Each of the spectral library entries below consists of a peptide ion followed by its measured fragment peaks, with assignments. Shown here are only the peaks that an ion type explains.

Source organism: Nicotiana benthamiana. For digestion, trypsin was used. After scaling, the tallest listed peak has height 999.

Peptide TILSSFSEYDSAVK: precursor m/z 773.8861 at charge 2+
• m/z 1332.644 (649) (y12)
• m/z 1219.542 (849) (y11)
• m/z 1132.524 (272) (y10)
• m/z 1045.465 (495) (y9)
• m/z 1010.485 (236) (b9-H2O)
• m/z 898.412 (917) (y8)
• m/z 847.413 (236) (b8-H2O)
• m/z 811.394 (268) (y7)
• m/z 718.370 (359) (b7-H2O)
• m/z 682.338 (999) (y6)
• m/z 658.317 (549) (y12-NH3++)
• m/z 557.752 (699) (y10-H2O++)
• m/z 484.277 (322) (b5-H2O)
Est. probability: 0.99

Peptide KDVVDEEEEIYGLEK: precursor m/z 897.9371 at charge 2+
• m/z 1794.862 (999) (p)
• m/z 1452.686 (12) (y12)
• m/z 1238.584 (21) (y10)
• m/z 1073.459 (14) (b9)
• m/z 888.928 (20) (p-H2O++)
• m/z 815.382 (14) (b7)
• m/z 675.309 (14) (b11++)
• m/z 609.321 (43) (y5)
• m/z 557.285 (17) (b5)
• m/z 446.258 (34) (y4)
• m/z 442.269 (23) (b4)
• m/z 276.158 (12) (y2)
• m/z 226.119 (18) (b2-H2O)
Est. probability: 0.99